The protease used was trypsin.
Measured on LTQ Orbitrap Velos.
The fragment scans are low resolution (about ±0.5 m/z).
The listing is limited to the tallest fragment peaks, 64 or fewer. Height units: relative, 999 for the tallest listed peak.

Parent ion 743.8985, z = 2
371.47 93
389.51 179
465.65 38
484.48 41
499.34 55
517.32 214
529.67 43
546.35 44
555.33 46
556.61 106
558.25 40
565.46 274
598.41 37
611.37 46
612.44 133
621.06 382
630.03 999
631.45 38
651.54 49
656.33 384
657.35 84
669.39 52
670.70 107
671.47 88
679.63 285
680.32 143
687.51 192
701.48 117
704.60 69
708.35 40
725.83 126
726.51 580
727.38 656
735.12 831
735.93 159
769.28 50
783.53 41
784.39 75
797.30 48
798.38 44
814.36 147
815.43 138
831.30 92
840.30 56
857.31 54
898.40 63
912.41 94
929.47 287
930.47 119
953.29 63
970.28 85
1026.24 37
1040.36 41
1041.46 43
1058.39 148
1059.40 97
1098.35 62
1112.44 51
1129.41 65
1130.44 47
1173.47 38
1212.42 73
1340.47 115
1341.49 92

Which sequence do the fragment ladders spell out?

The 2+ precursor at m/z 743.8985 corresponds to a neutral mass of 1485.782 Da.

The y ions, taken from the C-terminus, build up from water plus a proton (19.018):
y? 517.32: +498.30 = a stretch of undetermined residues
y? 701.48: +184.16 = possibly A + L/I, or P + S (order not shown)
y? 929.47: +227.99 = possibly D + L/I, or E + V, or M + P, or N + N (order not shown)
y? 1058.39: +128.92 = E
y? 1129.41: +71.02 = A
Last y -> MH+ (whole peptide): 357.38 = a stretch of undetermined residues

Starting from a proton (1.007), the b series reads from the N-terminus:
b? 558.25: +557.24 = a stretch of undetermined residues
b? 857.31: +299.06 = possibly L/I + W (order not shown)
b? 970.28: +112.97 = L/I
b? 1098.35: +128.07 = K/Q
b? 1212.42: +114.07 = maybe N, or G + G
b? 1340.47: +128.05 = K/Q
Last b ion to MH+ minus water: 128.31 = K/Q

The complement of y 701.48 lies 70.99 from b 857.31: A

Reading, N- to C-terminus: [357.38 Da]AE[227.99 Da]AL(K/Q)[114.07 Da](K/Q)(K/Q) (unresolved stretches are given as masses). L = Leu or Ile.

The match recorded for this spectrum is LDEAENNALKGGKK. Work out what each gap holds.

Gap 357.38 -> LDE (357.154)
Gap 227.99 -> NN (228.086)
Gap 114.07 -> GG (114.043)
Its calculated mass is 1485.779 Da, and the precursor gives 1485.782.

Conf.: high, 99%
Annotation:
- 517.32: y5
- 701.48: y7
- 929.47: y9
- 1058.39: y10
- 1129.41: y11
- 565.46: y11++
- 630.03: y12++
- 687.51: y13++
- 558.25: b5
- 857.31: b8
- 970.28: b9
- 1098.35: b10
- 1212.42: b12
- 1340.47: b13
- 499.34: y5-H2O
- 612.44: y6-H2O
- 912.41: y9-NH3
- 1041.46: y10-NH3
- 1112.44: y11-NH3
- 621.06: y12-H2O++
- 769.28: b7-NH3
- 840.30: b8-NH3
- 953.29: b9-NH3
- 735.12: prec-H2O++
- 930.47: y9 isotope
- 1059.40: y10 isotope
- 1130.44: y11 isotope
- 1341.49: b13 isotope